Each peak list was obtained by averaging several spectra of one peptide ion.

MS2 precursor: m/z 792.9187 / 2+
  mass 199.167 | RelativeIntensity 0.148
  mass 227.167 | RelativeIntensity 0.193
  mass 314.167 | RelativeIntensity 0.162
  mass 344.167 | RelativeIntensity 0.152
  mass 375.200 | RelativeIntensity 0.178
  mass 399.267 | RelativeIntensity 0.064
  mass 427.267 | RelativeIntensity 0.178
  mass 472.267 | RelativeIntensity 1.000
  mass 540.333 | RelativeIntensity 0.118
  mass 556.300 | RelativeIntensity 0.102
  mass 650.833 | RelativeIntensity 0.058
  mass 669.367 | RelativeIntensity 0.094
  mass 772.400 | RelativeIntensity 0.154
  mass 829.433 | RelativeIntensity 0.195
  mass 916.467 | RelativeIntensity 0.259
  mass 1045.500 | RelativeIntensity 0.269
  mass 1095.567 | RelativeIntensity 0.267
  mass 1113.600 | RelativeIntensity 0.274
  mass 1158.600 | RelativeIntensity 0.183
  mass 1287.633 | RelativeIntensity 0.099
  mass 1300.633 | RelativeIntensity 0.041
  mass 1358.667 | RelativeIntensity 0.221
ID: IIAELESGGGSVPPMK
ID confidence: 99%
Also possible: n/a
Modifications: none
Formula: C69H117N17O23S
Calculated monoisotopic mass: 1583.8229 Da
Cleavages seen: 9 of 15
Assignments:
  mass 199.167 | RelativeIntensity 0.148 | annotation ?
  mass 227.167 | RelativeIntensity 0.193 | annotation b2+
  mass 314.167 | RelativeIntensity 0.162 | annotation IAE internal
  mass 344.167 | RelativeIntensity 0.152 | annotation ?
  mass 375.200 | RelativeIntensity 0.178 | annotation y3+
  mass 399.267 | RelativeIntensity 0.064 | annotation a4+
  mass 427.267 | RelativeIntensity 0.178 | annotation b4+
  mass 472.267 | RelativeIntensity 1.000 | annotation y4+
  mass 540.333 | RelativeIntensity 0.118 | annotation b5+
  mass 556.300 | RelativeIntensity 0.102 | annotation ?
  mass 650.833 | RelativeIntensity 0.058 | annotation ?
  mass 669.367 | RelativeIntensity 0.094 | annotation b6+
  mass 772.400 | RelativeIntensity 0.154 | annotation y8+
  mass 829.433 | RelativeIntensity 0.195 | annotation y9+
  mass 916.467 | RelativeIntensity 0.259 | annotation y10+
  mass 1045.500 | RelativeIntensity 0.269 | annotation y11+
  mass 1095.567 | RelativeIntensity 0.267 | annotation b12-H2O+
  mass 1113.600 | RelativeIntensity 0.274 | annotation b12+
  mass 1158.600 | RelativeIntensity 0.183 | annotation y12+
  mass 1287.633 | RelativeIntensity 0.099 | annotation y13+
  mass 1300.633 | RelativeIntensity 0.041 | annotation ?
  mass 1358.667 | RelativeIntensity 0.221 | annotation y14+

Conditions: The biological material was derived from Rattus norvegicus. How were the ions fragmented? By CID.